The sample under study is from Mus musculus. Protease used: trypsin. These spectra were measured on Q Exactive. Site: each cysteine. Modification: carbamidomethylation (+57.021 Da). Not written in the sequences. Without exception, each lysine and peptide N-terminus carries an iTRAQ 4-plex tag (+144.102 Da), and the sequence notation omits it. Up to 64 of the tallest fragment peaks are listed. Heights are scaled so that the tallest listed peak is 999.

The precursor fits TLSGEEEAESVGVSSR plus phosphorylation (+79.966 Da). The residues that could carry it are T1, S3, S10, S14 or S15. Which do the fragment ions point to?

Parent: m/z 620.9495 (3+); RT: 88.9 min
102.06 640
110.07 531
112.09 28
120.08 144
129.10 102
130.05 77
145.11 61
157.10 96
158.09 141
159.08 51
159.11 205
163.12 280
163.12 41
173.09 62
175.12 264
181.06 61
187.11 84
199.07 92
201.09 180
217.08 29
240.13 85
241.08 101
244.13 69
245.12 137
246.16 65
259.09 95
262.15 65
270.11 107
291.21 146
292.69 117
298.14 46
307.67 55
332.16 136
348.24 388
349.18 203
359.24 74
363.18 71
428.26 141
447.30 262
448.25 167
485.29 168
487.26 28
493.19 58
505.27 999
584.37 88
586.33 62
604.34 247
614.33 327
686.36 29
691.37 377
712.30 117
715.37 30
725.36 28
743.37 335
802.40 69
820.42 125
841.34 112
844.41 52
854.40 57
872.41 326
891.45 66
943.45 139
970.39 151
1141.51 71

The location is S3: TLS[Phospho]GEEEAESVGVSSR. ion(s): b1 at 246.16 and b2 at 359.24 | fits: S3 | does not fit: T1. Agreement with y7 at 691.37, y8 at 820.42 and b7 at 970.39 is found for S3 but not for S10. Judged by y5 at 505.27, y6 at 604.34 and y7 at 691.37, the fit is to S3 and not to S14.

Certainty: 0.99
Peak annotations: imm. E (102.06) | imm. R-NH3 (112.09) | internal VG-CO (129.10) | intact tag (145.11) | internal VG (157.10) | y1-NH3 (158.09) | internal SV-CO (159.11) | internal EA-CO (173.09) | y1 (175.12) | internal SV (187.11) | internal ES-H2O (199.07) | internal EA (201.09) | internal ES (217.08) | internal EE-H2O (241.08) | internal SVG (244.13) | y2-NH3 (245.12) | b1 (246.16) | internal EE (259.09) | y2 (262.15) | y3-NH3 (332.16) | y3 (349.18) | b2 (359.24) | b3-H3PO4 (428.26) | y4 (448.25) | b4-H3PO4 (485.29) | y5-H2O (487.26) | y5 (505.27) | y6-H2O (586.33) | y6 (604.34) | b5-H3PO4 (614.33) | y7 (691.37) | b5 (712.30) | b6-H3PO4 (743.37) | y8-H2O (802.40) | y8 (820.42) | b6 (841.34) | b7-H3PO4 (872.41) | y9 (891.45) | b8-H3PO4 (943.45) | b7 (970.39)